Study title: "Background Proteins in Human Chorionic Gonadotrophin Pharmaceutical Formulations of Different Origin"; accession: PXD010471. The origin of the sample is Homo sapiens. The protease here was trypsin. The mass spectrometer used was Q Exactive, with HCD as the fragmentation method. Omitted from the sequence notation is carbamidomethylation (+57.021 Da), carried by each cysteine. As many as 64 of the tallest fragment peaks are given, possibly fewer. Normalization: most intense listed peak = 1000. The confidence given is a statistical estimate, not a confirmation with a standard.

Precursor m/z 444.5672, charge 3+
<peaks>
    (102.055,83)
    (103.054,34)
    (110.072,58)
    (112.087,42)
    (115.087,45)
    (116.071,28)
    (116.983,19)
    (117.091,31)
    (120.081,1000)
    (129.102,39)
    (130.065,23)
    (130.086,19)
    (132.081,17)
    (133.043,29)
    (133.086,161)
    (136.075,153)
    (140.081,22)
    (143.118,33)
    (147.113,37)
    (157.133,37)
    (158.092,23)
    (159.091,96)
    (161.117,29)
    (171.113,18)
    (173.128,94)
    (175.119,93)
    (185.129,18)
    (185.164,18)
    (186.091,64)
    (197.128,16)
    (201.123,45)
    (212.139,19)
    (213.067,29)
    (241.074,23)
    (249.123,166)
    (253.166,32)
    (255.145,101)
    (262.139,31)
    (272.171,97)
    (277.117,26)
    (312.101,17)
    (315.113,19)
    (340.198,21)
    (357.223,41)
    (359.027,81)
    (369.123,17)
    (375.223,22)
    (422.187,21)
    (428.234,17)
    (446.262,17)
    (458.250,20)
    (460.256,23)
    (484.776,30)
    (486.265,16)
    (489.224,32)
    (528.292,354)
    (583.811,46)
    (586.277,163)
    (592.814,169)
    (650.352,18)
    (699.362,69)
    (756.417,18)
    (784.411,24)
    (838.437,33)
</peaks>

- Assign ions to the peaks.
  y1 +R at 175.119; y2 +P at 272.171; y4 +GC at 489.224; y5 +P at 586.277; y6 +L at 699.362; y7++ +R at 428.234; y8++ +I at 484.776; y9++ +S at 528.292; y10++ +E at 592.814; b2 +FE at 277.117; y1-NH3 at 158.092; y2-NH3 at 255.145; y7-NH3 at 838.437; y10-H2O++ at 583.811; a2 at 249.123; internal SI-CO at 173.128; internal SI at 201.123; internal PGC at 315.113; internal SIR at 357.223; internal ESIR at 486.265; E immonium at 102.055; R-NH3 immonium at 112.087; F immonium at 120.081; C(cam) immonium at 133.043

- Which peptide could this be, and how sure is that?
  - FESIRLPGCPR (confident, 99%)

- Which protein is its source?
  Choriogonadotropin subunit beta variant 1 (CGB1, A6NKQ9), residues 114 to 124; number of other genes with the same peptide: 4.